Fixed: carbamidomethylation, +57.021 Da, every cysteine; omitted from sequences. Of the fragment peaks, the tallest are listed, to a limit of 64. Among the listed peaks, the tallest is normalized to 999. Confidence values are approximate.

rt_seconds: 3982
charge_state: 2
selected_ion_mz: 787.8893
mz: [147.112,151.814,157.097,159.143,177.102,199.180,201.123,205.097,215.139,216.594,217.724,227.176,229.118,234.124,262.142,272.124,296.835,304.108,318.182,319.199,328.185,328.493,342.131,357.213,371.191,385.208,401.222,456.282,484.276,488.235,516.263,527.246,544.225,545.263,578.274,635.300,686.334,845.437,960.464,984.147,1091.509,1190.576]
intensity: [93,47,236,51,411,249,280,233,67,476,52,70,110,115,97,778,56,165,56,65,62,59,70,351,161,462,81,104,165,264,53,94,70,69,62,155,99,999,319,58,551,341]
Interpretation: GVDIVMDPLGGSDTAK
Conf.: very strong
Modifications: none
Calculated mass: 1573.7658 Da
Explained intensity: 63%
Bonds covered: 10 of 15
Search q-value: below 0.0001
From protein: Synaptic vesicle membrane protein VAT-1 homolog (VAT1, F1MUP9)
Neutral mass: 1573.764 Da
Residues the ladder does not order: G1-V2, P8-L9, G11-D13, T14-A15
Fragment matches: y1 at 147.112, b2 at 157.097, y2-17 at 201.123, internal-DI at 229.118, b3 at 272.124, y3 at 319.199, internal-VDI at 328.185, a4 at 357.213, b4 at 385.208, a5 at 456.282, b5 at 484.276, internal-PLGGSD at 527.246, y6 at 578.274, y7 at 635.300, y9 at 845.437, y10 at 960.464, y11 at 1091.509, y12 at 1190.576

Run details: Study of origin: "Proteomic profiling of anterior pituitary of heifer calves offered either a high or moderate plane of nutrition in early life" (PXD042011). The sample was prepared from Bos taurus. Experimental condition: material: anterior pituitary; treatment: high plane of nutrition; time: 21 weeks of age. Digest: trypsin. The measurements used Q Exactive HF as the mass spectrometer and HCD for fragmentation.